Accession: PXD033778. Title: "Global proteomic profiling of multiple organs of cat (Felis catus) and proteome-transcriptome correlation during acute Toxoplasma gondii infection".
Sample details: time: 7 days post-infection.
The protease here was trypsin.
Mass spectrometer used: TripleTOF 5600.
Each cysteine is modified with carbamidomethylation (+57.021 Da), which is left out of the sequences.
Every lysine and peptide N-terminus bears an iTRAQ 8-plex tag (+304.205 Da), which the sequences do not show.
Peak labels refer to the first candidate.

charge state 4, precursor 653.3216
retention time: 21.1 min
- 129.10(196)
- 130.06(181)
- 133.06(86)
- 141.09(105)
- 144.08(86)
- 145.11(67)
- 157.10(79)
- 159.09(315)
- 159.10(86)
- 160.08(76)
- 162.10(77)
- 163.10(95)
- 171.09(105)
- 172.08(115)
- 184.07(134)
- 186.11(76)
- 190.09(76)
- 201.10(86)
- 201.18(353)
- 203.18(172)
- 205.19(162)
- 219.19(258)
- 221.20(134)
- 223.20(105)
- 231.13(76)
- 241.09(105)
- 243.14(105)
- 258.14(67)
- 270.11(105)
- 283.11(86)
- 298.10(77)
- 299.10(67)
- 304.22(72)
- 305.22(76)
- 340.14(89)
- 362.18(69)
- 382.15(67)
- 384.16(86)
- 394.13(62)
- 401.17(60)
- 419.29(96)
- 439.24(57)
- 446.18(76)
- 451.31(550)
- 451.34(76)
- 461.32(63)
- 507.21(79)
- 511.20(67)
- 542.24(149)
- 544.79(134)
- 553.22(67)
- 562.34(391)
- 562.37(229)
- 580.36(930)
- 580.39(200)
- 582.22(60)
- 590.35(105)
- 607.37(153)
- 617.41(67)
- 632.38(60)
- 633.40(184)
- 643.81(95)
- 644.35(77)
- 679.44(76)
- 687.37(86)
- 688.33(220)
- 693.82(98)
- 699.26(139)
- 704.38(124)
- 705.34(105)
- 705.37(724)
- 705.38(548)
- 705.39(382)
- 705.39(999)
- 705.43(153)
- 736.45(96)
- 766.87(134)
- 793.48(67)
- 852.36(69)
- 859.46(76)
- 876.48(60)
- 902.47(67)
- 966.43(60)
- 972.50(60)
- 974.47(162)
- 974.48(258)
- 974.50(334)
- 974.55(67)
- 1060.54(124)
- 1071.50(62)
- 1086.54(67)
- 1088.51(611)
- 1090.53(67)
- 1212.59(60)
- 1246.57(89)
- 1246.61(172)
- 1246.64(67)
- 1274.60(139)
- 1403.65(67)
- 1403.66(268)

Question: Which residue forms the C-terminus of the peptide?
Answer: That is lysine (K).

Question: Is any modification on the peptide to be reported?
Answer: No modifications to list.

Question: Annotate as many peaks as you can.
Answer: 159.09 immonium W; 270.11 int DPG; 451.31 y(1); 461.32 b(1); 562.34 y(2)-H2O; 562.37 a(2); 580.36 y(2); 590.35 b(2); 679.44 y(3); 687.37 b(3)-H2O; 693.82 b(9)-NH3²⁺; 705.38 b(3); 736.45 y(4); 793.48 y(5); 852.36 b(13)²⁺; 859.46 b(5); 966.43 b(17)²⁺; 974.48 b(6); 1060.54 a(7); 1071.50 b(7)-NH3; 1088.51 b(7); 1246.61 a(8); 1274.60 b(8); 1403.65 b(9)

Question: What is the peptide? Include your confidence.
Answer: REDPGDNWEEGGGGGGGVEK
Probability: 0.99
Also possible: none

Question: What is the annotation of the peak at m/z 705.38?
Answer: The ion observed at m/z 705.38 is b(3). It represents the first 3 residues (RED), charge 1+.